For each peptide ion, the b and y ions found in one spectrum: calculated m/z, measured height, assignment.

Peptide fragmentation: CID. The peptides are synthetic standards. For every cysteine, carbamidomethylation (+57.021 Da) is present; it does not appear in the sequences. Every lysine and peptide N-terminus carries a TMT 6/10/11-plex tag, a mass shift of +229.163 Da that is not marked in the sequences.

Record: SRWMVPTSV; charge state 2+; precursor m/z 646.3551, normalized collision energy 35
BEGIN PEAKS
picco 403.22 int. 50 "y4"
picco 445.25 int. 33 "b5 2+"
picco 493.78 int. 17 "b6 2+"
picco 544.30 int. 50 "b7 2+"
picco 587.82 int. 83 "b8 2+"
picco 889.49 int. 100 "b5"
END PEAKS

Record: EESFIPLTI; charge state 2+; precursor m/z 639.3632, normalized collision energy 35
BEGIN PEAKS
picco 233.15 int. 5 "y2"
picco 443.29 int. 74 "y4"
picco 556.37 int. 2 "y5"
picco 722.36 int. 2 "b4"
picco 835.44 int. 100 "b5"
picco 1045.58 int. 8 "b7"
END PEAKS

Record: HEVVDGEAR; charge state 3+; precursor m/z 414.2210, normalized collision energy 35
BEGIN PEAKS
picco 175.12 int. 8 "y1"
picco 246.16 int. 23 "y2"
picco 248.64 int. 22 "b2 2+"
picco 274.13 int. 4 "y5 2+"
picco 298.17 int. 100 "b3 2+"
picco 323.66 int. 17 "y6 2+"
picco 347.71 int. 44 "b4 2+"
picco 367.23 int. 13 "b1"
picco 373.20 int. 4 "y7 2+"
picco 375.20 int. 6 "y3"
picco 432.22 int. 34 "y4"
picco 433.73 int. 14 "b6 2+"
picco 496.27 int. 30 "b2"
picco 498.25 int. 21 "b7 2+"
picco 533.77 int. 2 "b8 2+"
picco 547.25 int. 85 "y5"
picco 595.34 int. 46 "b3"
picco 646.32 int. 54 "y6"
picco 694.41 int. 5 "b4"
picco 745.38 int. 3 "y7"
END PEAKS

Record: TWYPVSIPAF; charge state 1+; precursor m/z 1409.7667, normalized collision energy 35
BEGIN PEAKS
picco 517.30 int. 6 "b2"
picco 680.36 int. 33 "b3"
picco 730.41 int. 3 "y7"
picco 777.41 int. 1 "b4"
picco 876.48 int. 20 "b5"
picco 893.48 int. 3 "y8"
picco 963.51 int. 45 "b6"
picco 1076.60 int. 100 "b7"
picco 1079.56 int. 2 "y9"
picco 1173.65 int. 5 "b8"
picco 1244.69 int. 28 "b9"
END PEAKS